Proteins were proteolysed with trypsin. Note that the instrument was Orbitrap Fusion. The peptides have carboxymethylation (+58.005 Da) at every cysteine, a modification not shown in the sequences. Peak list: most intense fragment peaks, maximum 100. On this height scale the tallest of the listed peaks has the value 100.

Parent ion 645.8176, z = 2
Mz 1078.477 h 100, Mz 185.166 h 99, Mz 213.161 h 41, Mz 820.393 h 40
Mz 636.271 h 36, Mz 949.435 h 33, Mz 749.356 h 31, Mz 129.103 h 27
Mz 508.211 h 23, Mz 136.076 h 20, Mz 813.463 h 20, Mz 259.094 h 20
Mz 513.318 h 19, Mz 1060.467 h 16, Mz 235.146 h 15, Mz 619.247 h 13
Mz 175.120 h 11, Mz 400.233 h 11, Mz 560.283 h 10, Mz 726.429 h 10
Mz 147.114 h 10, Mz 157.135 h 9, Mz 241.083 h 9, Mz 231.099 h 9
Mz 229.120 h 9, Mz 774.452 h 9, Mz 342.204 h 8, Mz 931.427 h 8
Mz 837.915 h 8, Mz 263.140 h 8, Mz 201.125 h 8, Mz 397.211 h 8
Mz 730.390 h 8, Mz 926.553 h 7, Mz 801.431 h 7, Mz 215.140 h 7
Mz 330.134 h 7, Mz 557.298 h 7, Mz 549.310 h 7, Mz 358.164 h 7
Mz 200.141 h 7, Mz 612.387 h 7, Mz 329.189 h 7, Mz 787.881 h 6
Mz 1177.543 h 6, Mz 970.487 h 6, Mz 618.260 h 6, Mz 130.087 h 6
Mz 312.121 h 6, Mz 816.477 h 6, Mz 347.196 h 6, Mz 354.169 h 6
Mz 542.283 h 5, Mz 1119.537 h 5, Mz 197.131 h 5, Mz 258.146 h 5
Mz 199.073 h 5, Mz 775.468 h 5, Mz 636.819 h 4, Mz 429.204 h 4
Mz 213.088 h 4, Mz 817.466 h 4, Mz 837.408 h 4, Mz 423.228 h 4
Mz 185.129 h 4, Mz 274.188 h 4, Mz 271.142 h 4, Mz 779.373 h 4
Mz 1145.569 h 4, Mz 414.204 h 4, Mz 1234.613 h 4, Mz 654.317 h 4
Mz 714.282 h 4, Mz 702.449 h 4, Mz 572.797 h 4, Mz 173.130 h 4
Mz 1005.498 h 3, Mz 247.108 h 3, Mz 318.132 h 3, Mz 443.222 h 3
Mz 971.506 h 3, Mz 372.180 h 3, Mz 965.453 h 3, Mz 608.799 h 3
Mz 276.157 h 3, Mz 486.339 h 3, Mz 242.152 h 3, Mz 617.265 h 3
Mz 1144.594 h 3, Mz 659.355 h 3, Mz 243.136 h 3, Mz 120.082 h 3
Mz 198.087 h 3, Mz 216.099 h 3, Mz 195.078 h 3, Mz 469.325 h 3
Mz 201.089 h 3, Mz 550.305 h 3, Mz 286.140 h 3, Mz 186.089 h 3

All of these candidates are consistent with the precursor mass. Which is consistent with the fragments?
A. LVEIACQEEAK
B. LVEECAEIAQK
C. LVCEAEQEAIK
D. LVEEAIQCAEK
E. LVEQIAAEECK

D
Count of matched b and y ions: 7 for A, 7 for B, 4 for C, 13 for D and 6 for E.

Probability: 99%
Fragment ions: y1 147.11; y2 276.16; y3 347.20; y4 508.21; y5 636.27; y6 749.36; y7 820.39; y8 949.44; y9 1078.48; y10 1177.54; b2 213.16; b3 342.20; b5 542.28; y1-H2O 129.10; y1-NH3 130.09; y2-H2O 258.15; y5-H2O 618.26; y5-NH3 619.25; y8-H2O 931.43; y9-H2O 1060.47; a2 185.17; precursor-H2O^2 636.82; int(AI-CO) 157.14; int(AI) 185.13; int(EA) 201.09; int(VE-CO) 201.13; int(VE) 229.12; int(EE-CO) 231.10; int(EE-H2O) 241.08; int(IQ) 242.15; int(EE) 259.09; int(EEA-H2O) 312.12; int(EEA) 330.13; int(VEE) 358.16